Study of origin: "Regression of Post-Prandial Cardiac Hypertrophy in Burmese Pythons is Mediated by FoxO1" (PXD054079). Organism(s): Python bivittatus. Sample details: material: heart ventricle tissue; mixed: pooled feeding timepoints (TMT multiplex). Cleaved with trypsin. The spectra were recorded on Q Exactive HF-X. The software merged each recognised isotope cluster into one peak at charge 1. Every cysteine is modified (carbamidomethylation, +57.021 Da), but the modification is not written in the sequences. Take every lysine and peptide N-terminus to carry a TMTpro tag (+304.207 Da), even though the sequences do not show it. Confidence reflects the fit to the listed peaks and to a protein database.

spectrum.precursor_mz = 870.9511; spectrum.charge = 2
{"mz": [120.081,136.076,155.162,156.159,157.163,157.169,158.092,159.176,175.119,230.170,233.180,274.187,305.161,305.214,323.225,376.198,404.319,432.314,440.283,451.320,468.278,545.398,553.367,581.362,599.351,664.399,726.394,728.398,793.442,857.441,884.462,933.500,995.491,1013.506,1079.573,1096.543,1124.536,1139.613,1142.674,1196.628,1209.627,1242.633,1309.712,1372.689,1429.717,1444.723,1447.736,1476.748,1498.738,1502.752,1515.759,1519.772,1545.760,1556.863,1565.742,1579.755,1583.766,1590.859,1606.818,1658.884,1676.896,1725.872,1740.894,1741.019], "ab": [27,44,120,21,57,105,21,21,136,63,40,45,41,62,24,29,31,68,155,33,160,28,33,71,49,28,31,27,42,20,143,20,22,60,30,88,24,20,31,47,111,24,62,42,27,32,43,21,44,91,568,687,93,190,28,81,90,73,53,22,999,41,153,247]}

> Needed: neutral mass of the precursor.
Evaluating 2 × (m/z − 1.00728) gives 1739.888 Da.

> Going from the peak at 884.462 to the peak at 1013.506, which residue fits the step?
Observed difference: 129.044. Matching residue: glutamate (E). Residue mass: 129.043.

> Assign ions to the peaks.
- 175.12: y1+
- 726.39: y5+
- 884.46: y7+
- 1013.51: y8+
- 468.28: b1+
- 581.36: b2+
- 728.40: b3+
- 857.44: b4+
- 158.09: y1-NH3+
- 305.16: y2-NH3+
- 995.49: y8-H2O+
- 1096.54: y9-CH4SO+
- 1209.63: y10-CH4SO+
- 664.40: b3-CH4SO+
- 793.44: b4-CH4SO+
- 1079.57: b7-CH4SO+
- 1242.63: b8-CH4SO+
- 440.28: a1+
- 553.37: a2+
- 1740.89: precursor+
- 120.08: imm F
- 136.08: imm Y
- 305.21: intact tag

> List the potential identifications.
YLM(+15.99)EGTQYLFR
Estimated probability: 99%